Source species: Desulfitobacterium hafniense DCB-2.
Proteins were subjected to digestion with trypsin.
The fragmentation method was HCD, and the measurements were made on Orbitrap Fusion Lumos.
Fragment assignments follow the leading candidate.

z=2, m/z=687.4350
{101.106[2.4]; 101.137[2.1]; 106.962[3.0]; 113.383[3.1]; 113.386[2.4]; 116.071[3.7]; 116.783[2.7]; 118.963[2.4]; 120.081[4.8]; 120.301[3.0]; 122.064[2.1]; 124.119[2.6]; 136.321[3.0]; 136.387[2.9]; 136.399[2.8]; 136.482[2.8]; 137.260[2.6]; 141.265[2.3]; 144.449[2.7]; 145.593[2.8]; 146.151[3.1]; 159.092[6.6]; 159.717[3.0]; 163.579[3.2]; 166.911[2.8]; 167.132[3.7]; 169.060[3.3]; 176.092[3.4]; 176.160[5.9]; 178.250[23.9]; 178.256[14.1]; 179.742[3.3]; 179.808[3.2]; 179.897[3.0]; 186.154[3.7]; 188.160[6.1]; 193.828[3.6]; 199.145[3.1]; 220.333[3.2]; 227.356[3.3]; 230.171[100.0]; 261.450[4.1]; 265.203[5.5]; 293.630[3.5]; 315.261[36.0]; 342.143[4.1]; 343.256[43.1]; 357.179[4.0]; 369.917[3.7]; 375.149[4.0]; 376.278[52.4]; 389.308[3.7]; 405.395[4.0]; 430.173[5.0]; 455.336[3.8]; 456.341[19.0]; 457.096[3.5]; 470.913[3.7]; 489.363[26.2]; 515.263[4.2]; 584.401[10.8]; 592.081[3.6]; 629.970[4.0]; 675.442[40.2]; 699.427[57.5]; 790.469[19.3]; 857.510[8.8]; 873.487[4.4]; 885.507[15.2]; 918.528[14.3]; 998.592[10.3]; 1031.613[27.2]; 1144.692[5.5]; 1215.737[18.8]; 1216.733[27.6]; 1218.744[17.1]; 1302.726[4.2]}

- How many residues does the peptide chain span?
  7 amino acid residues.

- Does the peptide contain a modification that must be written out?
  Yes. To be listed: a TMT 6/10/11-plex tag on the N-terminus and a TMT 6/10/11-plex tag on K7.

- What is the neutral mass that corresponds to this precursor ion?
  Applying (m/z − 1.00728) × 2 yields 1372.855 Da.

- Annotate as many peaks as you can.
  m/z 230.171: cleaved tag
m/z 699.427: b4
m/z 376.278: y1
m/z 343.256: b1
m/z 675.442: y3
m/z 315.261: a1
m/z 1031.613: y6
m/z 489.363: y2
m/z 790.469: y4
m/z 456.341: b2
m/z 885.507: b5
m/z 918.528: y5
m/z 584.401: b3
m/z 998.592: b6
m/z 857.510: a5
m/z 159.092: immonium W
m/z 430.173: internal QDW
m/z 357.179: internal LQD

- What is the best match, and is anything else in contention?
  (tmt)-ILQDWLK(tmt)
Chance of being right: 99%

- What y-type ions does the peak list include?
  y1, y2, y3, y4, y5 and y6.

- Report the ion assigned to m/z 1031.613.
  m/z 1031.613 corresponds to y6, i.e. the last 6 residues (LQDWLK), charge 1+.